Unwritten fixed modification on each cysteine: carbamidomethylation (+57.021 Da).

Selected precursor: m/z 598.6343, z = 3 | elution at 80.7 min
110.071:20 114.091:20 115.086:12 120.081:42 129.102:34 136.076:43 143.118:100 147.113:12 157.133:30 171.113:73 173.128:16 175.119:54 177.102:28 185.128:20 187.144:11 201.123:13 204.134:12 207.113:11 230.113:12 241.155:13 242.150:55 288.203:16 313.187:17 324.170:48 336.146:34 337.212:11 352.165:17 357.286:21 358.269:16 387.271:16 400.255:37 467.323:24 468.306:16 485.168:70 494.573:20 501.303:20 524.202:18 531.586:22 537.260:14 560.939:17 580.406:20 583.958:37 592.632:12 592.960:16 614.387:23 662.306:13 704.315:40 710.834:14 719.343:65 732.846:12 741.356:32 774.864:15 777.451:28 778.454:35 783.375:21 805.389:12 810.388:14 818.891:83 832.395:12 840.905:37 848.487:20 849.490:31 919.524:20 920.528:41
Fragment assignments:
175.119 y1 +R
288.203 y2 +L
387.271 y3 +V
741.356 y12 2+
494.573 y12 3+
805.389 y13 2+ +Q
537.260 y13 3+
840.905 y14 2+ +A
560.939 y14 3+
185.128 b2 +IA
313.187 b3 +Q
732.846 y12-NH3 2+
832.395 y14-NH3 2+
157.133 a2
592.632 precursor-H2O 3+
592.960 precursor-NH3 3+
136.076 immonium Y
Putative peptide: IAQPNYIPTQQDVLR with a calcium ion in place of two protons (+37.947 Da) (unlocalised)
Assignment confidence: 40%

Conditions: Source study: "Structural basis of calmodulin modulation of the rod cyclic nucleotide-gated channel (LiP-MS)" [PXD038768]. Origin (species): Bos taurus. Experimental condition: material: rod outer segment membranes. Digested with trypsin. For these measurements the instrument was Orbitrap Exploris 480 and fragmentation was done by HCD.